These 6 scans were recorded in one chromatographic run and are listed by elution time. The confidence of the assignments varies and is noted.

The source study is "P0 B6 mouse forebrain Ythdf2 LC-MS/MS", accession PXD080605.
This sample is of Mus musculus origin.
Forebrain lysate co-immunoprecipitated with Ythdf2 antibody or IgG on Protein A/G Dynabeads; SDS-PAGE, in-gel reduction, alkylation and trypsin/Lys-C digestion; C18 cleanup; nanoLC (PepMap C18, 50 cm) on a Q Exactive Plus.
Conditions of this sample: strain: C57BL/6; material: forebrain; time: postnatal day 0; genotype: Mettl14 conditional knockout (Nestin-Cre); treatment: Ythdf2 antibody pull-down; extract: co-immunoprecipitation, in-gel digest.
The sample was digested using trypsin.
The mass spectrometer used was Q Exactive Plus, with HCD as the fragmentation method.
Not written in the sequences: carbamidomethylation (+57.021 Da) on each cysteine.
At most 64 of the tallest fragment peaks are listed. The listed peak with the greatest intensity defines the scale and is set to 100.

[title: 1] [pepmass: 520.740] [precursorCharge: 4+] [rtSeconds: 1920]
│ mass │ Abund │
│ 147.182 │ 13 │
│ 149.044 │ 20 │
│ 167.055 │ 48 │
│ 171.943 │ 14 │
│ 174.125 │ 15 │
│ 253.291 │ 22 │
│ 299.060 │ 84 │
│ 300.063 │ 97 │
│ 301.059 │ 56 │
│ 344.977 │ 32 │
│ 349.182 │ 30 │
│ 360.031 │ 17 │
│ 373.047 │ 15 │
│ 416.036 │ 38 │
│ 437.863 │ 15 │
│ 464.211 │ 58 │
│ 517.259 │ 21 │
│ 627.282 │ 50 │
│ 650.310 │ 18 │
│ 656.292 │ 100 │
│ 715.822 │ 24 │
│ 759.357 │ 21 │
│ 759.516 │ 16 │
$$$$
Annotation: y3 at 349.182, y4 at 464.211, y16^3 at 627.282, y6 at 650.310, y17^3 at 656.292, b12^2 at 715.822, b13^2 at 759.357
Call: LSCGDRQREQAESVDSSR
Posterior probability: 85%
Alternative assignments: n/a
Mods: only the fixed ones | Cleavages seen: 6 of 17 | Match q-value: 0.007 | From protein: Zinc finger CCCH domain-containing protein 13 (Zc3h13, E9Q784) | Order not shown by the fragments: C3-E12, S16-R18

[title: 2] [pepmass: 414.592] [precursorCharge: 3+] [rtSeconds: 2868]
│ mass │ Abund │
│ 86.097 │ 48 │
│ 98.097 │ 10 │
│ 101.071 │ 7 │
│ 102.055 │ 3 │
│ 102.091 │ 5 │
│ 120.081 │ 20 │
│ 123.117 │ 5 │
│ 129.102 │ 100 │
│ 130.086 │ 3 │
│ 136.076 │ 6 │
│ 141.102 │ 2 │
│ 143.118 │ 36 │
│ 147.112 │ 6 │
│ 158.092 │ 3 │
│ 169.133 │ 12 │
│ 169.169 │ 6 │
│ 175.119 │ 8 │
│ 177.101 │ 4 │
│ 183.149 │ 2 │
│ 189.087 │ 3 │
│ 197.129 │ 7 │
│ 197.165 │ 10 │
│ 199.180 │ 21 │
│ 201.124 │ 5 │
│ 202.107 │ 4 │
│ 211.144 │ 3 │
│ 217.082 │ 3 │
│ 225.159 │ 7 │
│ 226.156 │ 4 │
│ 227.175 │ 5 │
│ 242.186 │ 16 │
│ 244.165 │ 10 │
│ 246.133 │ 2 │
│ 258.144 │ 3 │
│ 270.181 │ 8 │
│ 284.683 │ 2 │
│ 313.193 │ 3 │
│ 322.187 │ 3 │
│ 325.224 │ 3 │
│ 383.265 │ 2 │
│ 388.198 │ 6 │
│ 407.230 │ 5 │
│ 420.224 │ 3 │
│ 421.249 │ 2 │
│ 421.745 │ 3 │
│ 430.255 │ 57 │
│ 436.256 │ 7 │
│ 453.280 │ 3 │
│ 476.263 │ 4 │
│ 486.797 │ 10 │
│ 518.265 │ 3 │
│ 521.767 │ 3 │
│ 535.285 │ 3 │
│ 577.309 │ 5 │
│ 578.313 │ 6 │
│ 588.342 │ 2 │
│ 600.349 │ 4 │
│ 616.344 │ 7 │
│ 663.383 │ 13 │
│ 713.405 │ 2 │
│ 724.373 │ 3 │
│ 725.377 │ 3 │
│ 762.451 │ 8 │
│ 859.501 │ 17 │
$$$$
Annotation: none made
Call: unidentified

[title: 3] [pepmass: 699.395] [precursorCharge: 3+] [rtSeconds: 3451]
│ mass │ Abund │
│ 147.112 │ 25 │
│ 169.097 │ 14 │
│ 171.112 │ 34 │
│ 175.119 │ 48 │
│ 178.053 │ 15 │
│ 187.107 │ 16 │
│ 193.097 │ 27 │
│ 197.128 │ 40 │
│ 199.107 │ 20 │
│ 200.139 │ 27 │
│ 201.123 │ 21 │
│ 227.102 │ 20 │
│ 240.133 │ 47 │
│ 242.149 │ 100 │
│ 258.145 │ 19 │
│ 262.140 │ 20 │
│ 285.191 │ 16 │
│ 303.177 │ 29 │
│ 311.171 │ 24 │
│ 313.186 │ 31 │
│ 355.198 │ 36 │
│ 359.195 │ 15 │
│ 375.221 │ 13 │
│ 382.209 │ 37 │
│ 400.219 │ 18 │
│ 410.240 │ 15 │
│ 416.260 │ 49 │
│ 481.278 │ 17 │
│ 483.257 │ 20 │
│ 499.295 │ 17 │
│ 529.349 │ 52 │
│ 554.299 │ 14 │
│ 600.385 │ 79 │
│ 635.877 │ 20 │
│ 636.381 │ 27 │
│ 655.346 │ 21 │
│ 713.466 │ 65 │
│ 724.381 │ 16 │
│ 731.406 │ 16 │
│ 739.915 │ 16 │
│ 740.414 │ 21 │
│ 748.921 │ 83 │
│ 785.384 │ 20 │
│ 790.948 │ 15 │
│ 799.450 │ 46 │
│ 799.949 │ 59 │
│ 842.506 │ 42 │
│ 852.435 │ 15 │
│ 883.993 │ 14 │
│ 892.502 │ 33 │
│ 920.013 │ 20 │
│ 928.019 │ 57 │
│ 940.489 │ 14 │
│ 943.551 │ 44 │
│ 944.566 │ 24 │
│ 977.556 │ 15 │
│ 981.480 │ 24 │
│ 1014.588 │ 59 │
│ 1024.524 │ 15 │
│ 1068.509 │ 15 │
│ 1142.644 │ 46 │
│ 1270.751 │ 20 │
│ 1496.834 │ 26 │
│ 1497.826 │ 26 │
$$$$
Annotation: int SV-H2O at 169.097, int AV at 171.112, y1 at 175.119, int SV at 187.107, int TP at 199.107, int VT at 201.123, int PE at 227.102, int EK-H2O at 240.133, b3 at 242.149, int EK at 258.145, a4 at 285.191, y2 at 303.177, b4 at 313.186, int PEK at 355.198, b5-H2O at 382.209, b5 at 400.219, y3 at 416.260, b6-H2O at 481.278, int PEKQ at 483.257, b6 at 499.295, y4 at 529.349, y5 at 600.385, y11^2 at 635.877, y11^2+i at 636.381, y6 at 713.466, y13-H2O^2 at 739.915, y13-NH3^2 at 740.414, y13^2 at 748.921, y14-NH3^2 at 790.948, y14^2 at 799.450, y14^2+i at 799.949, y7 at 842.506, y16-NH3^2 at 883.993, y16^2 at 892.502, y17^2 at 928.019, y8 at 943.551, y18^2 at 977.556, y9 at 1014.588, y10 at 1142.644, y11 at 1270.751, y13 at 1496.834, y13+i at 1497.826
Call: AAVASVTPEKQATELALLQR
Posterior probability: 99%
Alternative assignments: n/a
Mods: none | Cleavages seen: 17 of 19 | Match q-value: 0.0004 | From protein: Rho guanine nucleotide exchange factor 2 (Arhgef2, Q60875) | Order not shown by the fragments: P8-E9

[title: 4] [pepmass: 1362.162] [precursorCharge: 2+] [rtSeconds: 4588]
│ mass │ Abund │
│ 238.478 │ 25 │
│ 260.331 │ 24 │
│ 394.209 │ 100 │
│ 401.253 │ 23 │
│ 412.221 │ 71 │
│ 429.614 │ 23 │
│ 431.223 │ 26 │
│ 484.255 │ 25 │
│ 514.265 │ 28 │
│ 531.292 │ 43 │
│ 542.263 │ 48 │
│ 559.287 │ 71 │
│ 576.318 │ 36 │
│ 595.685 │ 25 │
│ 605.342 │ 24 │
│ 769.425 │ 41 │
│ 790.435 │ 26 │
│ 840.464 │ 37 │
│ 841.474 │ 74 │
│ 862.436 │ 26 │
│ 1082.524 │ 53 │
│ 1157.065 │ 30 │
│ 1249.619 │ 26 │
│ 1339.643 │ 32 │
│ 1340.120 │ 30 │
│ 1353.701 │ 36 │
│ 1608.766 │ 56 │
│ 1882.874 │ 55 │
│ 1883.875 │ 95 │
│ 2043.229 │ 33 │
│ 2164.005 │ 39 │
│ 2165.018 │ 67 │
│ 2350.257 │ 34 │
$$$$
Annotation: none made
Call: none found

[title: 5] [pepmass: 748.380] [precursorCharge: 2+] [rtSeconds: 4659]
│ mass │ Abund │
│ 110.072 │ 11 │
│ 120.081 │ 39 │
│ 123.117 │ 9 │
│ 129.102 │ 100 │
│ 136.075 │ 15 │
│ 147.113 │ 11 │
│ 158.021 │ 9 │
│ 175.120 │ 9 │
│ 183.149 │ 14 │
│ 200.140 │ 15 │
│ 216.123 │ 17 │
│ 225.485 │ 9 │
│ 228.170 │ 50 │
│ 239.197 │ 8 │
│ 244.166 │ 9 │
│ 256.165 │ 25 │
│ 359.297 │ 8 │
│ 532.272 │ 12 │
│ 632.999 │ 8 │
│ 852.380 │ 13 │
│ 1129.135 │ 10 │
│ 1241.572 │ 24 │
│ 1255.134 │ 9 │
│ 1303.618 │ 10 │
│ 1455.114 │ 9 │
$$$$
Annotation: none made
Call: no confident match

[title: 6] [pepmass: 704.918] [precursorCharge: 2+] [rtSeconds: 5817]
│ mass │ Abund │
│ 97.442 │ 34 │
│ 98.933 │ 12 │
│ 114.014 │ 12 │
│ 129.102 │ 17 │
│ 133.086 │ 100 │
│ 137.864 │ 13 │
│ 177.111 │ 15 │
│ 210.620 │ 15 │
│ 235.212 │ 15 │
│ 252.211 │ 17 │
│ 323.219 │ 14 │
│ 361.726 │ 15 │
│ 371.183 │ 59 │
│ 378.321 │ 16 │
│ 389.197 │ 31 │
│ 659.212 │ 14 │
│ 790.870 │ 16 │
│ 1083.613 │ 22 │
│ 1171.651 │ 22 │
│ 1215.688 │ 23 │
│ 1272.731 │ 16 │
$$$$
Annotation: none made
Call: unknown